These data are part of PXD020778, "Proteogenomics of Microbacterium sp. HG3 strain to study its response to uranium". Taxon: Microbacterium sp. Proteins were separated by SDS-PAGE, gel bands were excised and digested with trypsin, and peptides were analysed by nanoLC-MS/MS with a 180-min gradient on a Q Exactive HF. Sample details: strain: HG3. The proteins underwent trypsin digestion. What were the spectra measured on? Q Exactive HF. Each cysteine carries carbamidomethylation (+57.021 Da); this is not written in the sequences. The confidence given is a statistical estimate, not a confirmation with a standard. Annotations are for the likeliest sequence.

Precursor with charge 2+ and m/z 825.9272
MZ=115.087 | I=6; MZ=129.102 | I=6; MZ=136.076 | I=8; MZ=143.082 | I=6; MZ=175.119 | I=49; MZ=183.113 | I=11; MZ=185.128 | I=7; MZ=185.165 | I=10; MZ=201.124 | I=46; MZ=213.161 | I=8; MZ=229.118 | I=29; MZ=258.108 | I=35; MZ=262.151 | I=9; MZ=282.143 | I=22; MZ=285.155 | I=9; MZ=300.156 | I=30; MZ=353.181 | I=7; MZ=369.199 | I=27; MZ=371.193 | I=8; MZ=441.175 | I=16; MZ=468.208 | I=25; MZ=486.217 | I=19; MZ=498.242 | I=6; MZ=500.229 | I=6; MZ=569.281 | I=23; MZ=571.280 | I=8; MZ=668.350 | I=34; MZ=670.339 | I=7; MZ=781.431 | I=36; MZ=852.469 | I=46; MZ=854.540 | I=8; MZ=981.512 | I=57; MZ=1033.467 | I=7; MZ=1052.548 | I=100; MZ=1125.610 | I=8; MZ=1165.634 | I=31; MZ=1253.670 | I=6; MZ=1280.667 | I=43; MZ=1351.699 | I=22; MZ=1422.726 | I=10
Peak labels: 115.09 -> internal-AA-CO | 143.08 -> internal-AA | 175.12 -> y1 | 185.13 -> internal-IA | 185.17 -> internal-IV-CO | 201.12 -> a2 | 213.16 -> internal-IV | 229.12 -> b2 | 258.11 -> internal-AAD | 282.14 -> b3-H2O | 300.16 -> b3 | 353.18 -> b4-H2O | 369.20 -> y3 | 371.19 -> b4 | 468.21 -> b5-H2O | 486.22 -> b5 | 498.24 -> y4 | 569.28 -> y5 | 668.35 -> y6 | 670.34 -> b7 | 781.43 -> y7 | 852.47 -> y8 | 981.51 -> y9 | 1052.55 -> y10 | 1165.63 -> y11 | 1280.67 -> y12 | 1351.70 -> y13 | 1422.73 -> y14
Proposed sequence: EVAADIAEAIVAEGHR
Confidence: 99%
Alternatives: n/a
Chemical formula: C70H115N21O25 | Bond coverage: 13 of 15 | Residues whose order the peaks leave open: E1-V2, G14-H15